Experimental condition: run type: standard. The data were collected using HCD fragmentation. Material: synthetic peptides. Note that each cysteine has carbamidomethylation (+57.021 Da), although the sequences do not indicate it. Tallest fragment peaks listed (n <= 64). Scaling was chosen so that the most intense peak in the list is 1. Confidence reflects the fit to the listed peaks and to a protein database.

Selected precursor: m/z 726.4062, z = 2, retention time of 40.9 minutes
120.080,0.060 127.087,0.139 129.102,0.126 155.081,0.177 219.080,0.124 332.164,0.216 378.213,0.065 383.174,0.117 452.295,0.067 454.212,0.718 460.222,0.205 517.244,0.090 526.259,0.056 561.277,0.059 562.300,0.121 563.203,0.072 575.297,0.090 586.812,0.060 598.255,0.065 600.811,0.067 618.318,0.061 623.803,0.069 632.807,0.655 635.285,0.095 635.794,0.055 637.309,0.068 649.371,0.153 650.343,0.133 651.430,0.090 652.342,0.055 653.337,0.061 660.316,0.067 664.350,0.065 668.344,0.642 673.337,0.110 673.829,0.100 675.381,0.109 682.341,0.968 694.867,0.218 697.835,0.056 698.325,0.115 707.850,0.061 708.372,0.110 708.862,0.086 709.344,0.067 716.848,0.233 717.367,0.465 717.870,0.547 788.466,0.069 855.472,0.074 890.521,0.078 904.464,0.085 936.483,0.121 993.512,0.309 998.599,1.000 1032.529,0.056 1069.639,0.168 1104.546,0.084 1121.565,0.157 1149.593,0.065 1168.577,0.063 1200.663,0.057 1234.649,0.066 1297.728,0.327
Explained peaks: 562.300 [y5], 675.381 [y6], 788.466 [y7], 998.599 [y9], 1069.639 [y10], 1200.663 [y11], 1297.728 [y12], 649.371 [y12(2+)], 155.081 [b2], 383.174 [b4], 454.212 [b5], 664.350 [b7], 890.521 [b9], 127.087 [a2]
Top hit: GPPMAPIIISQRTA (very strong)
Monoisotopic mass: 1450.7966 Da
Explained intensity: 30%
Bonds covered: 7 of 13
Residues the ladder does not order: G1-P2, P6-I7, S10-A14